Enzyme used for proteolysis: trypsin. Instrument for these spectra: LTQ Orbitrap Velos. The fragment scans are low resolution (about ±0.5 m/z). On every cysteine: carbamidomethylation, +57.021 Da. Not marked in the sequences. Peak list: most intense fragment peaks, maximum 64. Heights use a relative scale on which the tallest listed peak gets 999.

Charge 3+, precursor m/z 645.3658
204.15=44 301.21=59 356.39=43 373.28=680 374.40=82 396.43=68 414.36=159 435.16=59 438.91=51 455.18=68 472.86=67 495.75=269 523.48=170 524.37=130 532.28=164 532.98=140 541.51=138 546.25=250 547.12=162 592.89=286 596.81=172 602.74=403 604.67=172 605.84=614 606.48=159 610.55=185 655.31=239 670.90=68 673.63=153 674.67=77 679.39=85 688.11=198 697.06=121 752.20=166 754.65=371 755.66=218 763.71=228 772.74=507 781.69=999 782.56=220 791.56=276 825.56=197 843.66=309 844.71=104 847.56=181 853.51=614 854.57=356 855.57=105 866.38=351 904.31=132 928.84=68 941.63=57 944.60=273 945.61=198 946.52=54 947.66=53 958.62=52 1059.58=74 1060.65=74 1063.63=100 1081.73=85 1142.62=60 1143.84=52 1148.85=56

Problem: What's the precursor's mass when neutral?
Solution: 1933.076 Da, from (m/z − 1.00728) × 3.

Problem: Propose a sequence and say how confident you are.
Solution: RTDPQGVVHTSTLKPIGK
Certainty: very high, 99%
Lower-ranked matches: n/a

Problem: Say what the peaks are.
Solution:
204.15 y2
414.36 y4
843.66 y8
944.60 y9
472.86 y9^2
1081.73 y10
541.51 y10^2
781.69 y15^2
373.28 b3
754.65 b7
853.51 b8
495.75 b9^2
546.25 b10^2
697.06 b13^2
866.38 b16^2
396.43 y4-18
772.74 y15-18^2
688.11 b13-18^2
752.20 b14-18^2
655.31 b6 or y6
825.56 y8-18 or a8
374.40 b3 13C
755.66 b7 13C
844.71 y8 13C
854.57 b8 13C
945.61 y9 13C

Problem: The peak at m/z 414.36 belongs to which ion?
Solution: m/z 414.36 is due to y4, that is, the last 4 residues (PIGK), charge 1+.